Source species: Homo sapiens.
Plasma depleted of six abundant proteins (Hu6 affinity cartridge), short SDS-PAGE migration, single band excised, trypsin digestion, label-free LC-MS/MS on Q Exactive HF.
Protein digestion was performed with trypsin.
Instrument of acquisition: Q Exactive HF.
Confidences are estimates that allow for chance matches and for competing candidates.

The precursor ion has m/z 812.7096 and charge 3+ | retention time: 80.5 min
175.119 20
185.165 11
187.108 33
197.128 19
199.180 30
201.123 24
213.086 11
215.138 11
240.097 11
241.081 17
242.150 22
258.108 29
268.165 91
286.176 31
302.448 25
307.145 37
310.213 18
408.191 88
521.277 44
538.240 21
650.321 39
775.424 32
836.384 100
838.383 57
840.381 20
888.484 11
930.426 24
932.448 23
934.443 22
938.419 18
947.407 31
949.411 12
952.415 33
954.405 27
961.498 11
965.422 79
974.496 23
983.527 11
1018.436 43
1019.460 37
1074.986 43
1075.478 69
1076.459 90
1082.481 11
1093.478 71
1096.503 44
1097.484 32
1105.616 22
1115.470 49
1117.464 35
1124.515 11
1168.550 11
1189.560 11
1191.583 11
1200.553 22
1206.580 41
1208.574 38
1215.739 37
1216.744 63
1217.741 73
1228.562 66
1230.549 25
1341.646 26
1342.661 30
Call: VSVLC(+57.02)QENYLIQEGEEITC(+57.02)K and an aluminium ion in place of three protons (+23.958 Da), position not fixed by the fragments
Match confidence: 90%
Protein: Complement factor H (CFH, P08603)
Location: 835-854
Organism: Homo sapiens
Precursor neutral mass: 2435.107 Da
Explained peaks:
187.108,b2
197.128,int IT-H2O
215.138,int IT
240.097,int QE-H2O
242.150,int IQ
258.108,int QE
268.165,b3-H2O
286.176,b3
307.145,y2
408.191,y3
521.277,y4
538.240,y9-H2O²⁺
650.321,y5
836.384,y7
947.407,y8-H2O
954.405,b8
965.422,y8
1075.478,y9-H2O
1076.459,y9-NH3
1093.478,y9
1117.464,b9
1189.560,y10-NH3
1206.580,y10
1230.549,b10